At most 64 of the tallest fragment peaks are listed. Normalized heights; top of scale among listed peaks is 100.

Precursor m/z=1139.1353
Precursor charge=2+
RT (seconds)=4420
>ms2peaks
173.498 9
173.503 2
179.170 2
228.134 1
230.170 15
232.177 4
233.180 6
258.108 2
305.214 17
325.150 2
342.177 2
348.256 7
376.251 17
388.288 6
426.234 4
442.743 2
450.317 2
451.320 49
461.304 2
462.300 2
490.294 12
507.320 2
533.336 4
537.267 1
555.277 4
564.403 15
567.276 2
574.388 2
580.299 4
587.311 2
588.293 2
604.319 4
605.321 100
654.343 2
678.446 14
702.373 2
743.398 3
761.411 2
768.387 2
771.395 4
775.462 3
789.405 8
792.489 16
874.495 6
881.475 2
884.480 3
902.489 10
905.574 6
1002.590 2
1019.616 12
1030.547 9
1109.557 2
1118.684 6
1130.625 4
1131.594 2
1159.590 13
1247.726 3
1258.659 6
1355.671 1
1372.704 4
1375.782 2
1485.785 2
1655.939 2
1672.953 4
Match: [TMTpro]-ANDPSLQEVNLNNIK[TMTpro] - very strong, 99%
Calculated monoisotopic mass: 2276.2622 Da
Precursor error: -2.7 ppm
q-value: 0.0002
Protein: Tropomodulin-2 (Tmod2, P70566)
Residues: 194-208
Protein's organism: Rattus norvegicus
Stretches of unproven order: none
Peak labels: y1 +K[TMTpro] = 451.32, y2 +I = 564.40, y3 +N = 678.45, y4 +N = 792.49, y5 +L = 905.57, y6 +N = 1019.62, y7 +V = 1118.68, y8 +E = 1247.73, y9 +Q = 1375.78, y12 +PSL = 1672.95, b1 +[TMTpro]-A = 376.25, b2 +N = 490.29, b3 +D = 605.32, b4 +P = 702.37, b5 +S = 789.41, b6 +L = 902.49, b7 +Q = 1030.55, b8 +E = 1159.59, b9 +V = 1258.66, b10 +N = 1372.70, b11 +L = 1485.79, y4-NH3 = 775.46, y6-NH3 = 1002.59, y12-NH3 = 1655.94, b3-H2O = 587.31, b3-NH3 = 588.29, b5-H2O = 771.40, b6-H2O = 884.48, b10-NH3 = 1355.67, a1 = 348.26, a2 = 462.30, a5 = 761.41, a6 = 874.50, a8 = 1131.59, p-NH3++ = 1130.63, int(NL) = 228.13, int(QE) = 258.11, int(NLN) = 342.18, int(PSLQ) = 426.23, int(PSLQE) = 555.28, int(PSLQEV) = 654.34, intact tag = 305.21

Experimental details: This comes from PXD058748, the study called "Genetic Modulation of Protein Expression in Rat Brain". Sample organism: Rattus norvegicus. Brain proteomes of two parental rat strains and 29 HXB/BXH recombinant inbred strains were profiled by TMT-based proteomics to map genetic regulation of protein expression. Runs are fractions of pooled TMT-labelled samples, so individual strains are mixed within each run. Sample details: material: whole brain. Proteins were proteolysed with trypsin. How were the spectra acquired? On Orbitrap Fusion, using HCD.